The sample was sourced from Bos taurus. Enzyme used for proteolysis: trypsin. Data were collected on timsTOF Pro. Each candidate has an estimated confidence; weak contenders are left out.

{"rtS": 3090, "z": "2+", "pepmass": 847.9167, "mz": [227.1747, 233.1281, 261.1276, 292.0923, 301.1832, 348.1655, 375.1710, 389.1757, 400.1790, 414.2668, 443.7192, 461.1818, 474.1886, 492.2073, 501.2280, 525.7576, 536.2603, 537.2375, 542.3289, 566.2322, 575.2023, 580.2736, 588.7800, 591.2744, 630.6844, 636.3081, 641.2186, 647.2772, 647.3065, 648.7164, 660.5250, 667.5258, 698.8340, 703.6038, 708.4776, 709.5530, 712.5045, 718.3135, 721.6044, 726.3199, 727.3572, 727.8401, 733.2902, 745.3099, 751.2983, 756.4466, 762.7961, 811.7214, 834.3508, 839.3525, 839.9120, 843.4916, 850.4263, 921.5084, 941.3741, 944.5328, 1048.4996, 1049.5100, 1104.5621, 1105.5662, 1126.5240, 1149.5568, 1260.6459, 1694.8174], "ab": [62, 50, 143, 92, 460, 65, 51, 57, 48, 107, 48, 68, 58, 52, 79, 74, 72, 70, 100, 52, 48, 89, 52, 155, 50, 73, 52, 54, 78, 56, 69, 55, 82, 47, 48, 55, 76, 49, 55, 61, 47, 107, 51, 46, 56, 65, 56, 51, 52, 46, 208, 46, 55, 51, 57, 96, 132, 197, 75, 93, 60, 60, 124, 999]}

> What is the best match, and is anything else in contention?
M[Oxidation]LSSGVC[Carbamidomethyl]TSTIQLPGK - confident

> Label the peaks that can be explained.
a_2 at 233.1281, b_2 at 261.1276, y_3 at 301.1832, y_4 at 414.2668, b_5-18 at 474.1886, b_5 at 492.2073, y_5 at 542.3289, b_6 at 591.2744, b_7-18 at 733.2902, b_7 at 751.2983, y_7 at 756.4466, b_8-18 at 834.3508, y_8 at 843.4916, y_9 at 944.5328, y_10 at 1104.5621, y_10 M+1 at 1105.5662, y_12 at 1260.6459, precursor at 1694.8174

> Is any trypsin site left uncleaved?
No missed sites.

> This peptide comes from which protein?
NADP-retinol dehydrogenase (RDH11, A0AAA9T8I6), residues 144 to 159.